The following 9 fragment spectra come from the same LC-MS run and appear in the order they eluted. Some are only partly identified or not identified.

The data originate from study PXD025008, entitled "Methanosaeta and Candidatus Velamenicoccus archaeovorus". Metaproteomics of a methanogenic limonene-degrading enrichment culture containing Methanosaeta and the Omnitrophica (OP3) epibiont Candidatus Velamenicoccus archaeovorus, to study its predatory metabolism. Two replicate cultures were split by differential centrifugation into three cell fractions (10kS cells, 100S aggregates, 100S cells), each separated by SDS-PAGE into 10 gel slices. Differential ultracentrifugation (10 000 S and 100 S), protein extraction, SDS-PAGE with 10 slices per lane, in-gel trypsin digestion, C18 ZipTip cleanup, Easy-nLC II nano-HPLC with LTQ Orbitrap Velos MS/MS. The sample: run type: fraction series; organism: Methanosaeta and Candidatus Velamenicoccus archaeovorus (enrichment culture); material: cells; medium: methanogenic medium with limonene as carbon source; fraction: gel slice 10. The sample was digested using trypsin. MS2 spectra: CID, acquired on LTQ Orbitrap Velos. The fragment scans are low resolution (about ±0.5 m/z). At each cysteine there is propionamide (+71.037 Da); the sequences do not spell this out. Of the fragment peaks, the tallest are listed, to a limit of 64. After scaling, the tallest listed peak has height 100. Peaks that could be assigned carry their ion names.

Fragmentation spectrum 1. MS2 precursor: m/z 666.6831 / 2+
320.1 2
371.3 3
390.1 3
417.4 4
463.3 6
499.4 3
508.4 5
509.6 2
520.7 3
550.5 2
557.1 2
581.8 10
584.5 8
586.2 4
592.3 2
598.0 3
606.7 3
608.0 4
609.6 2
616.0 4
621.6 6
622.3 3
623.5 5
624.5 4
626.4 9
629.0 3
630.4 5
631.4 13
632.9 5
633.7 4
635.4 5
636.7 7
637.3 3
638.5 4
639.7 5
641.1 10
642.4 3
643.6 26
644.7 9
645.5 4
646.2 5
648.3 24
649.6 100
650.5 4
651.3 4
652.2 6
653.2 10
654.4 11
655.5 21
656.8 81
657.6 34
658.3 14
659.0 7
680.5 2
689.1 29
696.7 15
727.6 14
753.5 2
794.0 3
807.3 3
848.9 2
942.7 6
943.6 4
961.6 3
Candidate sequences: unknown

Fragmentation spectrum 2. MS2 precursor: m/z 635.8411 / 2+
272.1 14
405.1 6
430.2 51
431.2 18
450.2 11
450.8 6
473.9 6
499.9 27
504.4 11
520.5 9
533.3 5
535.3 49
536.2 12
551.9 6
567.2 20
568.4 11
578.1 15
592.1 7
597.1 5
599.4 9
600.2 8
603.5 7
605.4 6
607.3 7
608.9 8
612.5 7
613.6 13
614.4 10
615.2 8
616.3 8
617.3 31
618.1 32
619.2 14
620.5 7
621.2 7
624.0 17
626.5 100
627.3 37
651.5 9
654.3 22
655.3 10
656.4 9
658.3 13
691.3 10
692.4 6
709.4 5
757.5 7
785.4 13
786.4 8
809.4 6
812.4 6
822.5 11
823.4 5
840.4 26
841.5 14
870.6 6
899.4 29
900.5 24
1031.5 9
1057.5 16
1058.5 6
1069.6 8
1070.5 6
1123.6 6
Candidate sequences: none found

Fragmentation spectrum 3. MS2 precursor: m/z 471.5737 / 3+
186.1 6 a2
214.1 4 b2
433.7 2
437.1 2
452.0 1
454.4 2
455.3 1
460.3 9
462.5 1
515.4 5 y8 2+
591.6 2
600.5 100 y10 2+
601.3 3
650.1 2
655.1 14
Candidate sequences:
#1 NVGIFHEHFANK - 75%
#2 something else - 25%

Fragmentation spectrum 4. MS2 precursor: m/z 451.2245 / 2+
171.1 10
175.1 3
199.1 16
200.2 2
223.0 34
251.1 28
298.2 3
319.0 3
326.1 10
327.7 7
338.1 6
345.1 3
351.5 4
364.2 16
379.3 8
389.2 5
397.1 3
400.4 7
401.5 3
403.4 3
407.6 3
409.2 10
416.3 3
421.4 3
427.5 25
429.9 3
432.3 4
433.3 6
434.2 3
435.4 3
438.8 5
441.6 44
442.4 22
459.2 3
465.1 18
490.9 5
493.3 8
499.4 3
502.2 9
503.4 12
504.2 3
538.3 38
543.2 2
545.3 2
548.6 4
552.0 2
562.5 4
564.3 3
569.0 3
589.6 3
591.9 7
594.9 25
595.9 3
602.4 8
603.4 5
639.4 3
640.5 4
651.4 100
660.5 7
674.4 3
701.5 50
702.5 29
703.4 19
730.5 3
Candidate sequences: no peptide assigned

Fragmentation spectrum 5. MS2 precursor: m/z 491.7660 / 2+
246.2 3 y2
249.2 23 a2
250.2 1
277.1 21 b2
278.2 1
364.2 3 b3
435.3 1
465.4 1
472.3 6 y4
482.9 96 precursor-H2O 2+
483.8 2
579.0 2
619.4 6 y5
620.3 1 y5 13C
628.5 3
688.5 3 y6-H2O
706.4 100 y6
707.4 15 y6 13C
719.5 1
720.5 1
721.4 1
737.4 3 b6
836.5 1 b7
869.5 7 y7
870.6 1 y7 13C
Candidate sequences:
#1 IYSFPEVK - 95%
Theoretical neutral mass: 981.5171 Da
Explained intensity: 95%
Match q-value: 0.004

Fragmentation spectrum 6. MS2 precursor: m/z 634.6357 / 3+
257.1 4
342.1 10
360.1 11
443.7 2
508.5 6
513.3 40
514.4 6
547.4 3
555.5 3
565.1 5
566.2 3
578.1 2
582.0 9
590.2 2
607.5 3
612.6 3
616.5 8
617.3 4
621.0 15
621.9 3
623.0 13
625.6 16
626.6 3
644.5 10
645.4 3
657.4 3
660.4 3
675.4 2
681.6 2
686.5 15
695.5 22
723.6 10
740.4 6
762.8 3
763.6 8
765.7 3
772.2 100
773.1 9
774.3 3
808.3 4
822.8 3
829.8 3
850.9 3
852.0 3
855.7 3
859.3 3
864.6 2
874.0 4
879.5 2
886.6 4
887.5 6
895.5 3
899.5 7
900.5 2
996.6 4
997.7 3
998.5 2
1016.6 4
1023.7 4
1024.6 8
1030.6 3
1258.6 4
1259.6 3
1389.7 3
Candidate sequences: unidentified

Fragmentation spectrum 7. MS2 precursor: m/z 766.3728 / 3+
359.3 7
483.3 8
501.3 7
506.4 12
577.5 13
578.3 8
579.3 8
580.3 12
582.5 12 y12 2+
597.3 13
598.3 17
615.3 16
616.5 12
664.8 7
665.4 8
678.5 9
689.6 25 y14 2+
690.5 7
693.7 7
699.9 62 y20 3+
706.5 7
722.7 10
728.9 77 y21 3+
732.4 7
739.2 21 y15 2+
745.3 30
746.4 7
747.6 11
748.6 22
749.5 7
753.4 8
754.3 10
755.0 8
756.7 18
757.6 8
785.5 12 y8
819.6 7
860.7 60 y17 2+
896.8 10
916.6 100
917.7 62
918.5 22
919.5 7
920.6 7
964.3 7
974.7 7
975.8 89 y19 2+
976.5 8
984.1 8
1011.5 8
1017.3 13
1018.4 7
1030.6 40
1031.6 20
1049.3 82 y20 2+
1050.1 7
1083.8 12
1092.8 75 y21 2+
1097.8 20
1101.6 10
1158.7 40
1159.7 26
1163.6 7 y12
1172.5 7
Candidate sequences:
#1 ISM[Oxidation]DDWGVTLSGYAPIKDAGGK - 90%
Theoretical neutral mass: 2296.1045 Da
Explained intensity: 40%
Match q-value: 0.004

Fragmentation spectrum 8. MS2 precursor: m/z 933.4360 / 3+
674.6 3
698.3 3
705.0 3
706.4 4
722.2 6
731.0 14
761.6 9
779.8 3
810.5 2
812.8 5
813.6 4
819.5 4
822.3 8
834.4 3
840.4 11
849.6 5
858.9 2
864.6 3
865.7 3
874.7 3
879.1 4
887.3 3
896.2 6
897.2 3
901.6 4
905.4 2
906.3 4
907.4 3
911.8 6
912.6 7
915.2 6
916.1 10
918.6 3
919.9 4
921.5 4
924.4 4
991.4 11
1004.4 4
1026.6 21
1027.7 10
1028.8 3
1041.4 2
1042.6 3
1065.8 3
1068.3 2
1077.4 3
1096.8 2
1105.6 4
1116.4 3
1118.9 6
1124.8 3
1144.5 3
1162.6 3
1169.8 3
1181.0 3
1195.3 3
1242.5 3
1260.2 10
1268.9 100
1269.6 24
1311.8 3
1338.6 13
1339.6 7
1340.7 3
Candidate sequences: unassigned

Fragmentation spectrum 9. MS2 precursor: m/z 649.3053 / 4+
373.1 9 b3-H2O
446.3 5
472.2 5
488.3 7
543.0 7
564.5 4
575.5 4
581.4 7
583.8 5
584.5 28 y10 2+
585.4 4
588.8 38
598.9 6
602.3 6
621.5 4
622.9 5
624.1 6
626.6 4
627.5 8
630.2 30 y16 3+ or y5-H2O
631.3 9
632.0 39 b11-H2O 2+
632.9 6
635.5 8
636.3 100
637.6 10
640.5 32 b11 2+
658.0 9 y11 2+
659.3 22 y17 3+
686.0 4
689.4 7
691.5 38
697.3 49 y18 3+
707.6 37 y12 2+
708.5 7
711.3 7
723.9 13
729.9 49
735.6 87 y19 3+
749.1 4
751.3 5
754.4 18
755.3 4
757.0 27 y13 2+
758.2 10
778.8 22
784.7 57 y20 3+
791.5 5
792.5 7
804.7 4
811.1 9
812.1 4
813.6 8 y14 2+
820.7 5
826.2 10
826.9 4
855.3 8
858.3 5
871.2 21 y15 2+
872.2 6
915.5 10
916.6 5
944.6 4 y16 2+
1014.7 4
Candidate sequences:
#1 ENFDNSFDLVVFGHSHTPFQEK - 95%
Theoretical neutral mass: 2593.1874 Da
Explained intensity: 46%
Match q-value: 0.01